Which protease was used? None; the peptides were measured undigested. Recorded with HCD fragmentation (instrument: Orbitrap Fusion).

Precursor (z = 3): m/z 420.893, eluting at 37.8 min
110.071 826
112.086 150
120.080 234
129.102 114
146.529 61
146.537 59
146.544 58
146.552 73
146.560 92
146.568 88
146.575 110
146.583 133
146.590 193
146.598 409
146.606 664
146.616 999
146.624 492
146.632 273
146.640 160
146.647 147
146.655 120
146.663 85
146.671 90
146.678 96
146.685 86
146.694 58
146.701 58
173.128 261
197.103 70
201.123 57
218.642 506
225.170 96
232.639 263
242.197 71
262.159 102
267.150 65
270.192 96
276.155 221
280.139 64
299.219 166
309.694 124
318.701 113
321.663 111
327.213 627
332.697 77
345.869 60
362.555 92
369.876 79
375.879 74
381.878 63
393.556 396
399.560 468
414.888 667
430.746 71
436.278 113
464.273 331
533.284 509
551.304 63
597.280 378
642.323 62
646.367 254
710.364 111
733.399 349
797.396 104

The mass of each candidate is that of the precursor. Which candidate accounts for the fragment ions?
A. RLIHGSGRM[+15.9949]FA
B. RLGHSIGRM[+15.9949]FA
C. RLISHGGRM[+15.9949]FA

RLGHSIGRM[+15.9949]FA, choice B. The counts of b and y ions that match are 3 for A, 10 for B and 3 for C.

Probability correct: 99%
Ion assignments:
110.071 imm. H
112.086 imm. R-NH3
120.080 imm. F
232.639 b4++
242.197 a2+
267.150 b5-H2O++
270.192 b2+
276.155 b5++
299.219 a3+
327.213 b3+
332.697 b6++
399.560 precursor-CH4SO+++
414.888 precursor-H2O+++
430.746 b8-NH3++
436.278 a4+
464.273 b4+
533.284 y5-CH4SO+
551.304 b5+
597.280 y5+
646.367 y6-CH4SO+
710.364 y6+
733.399 y7-CH4SO+
797.396 y7+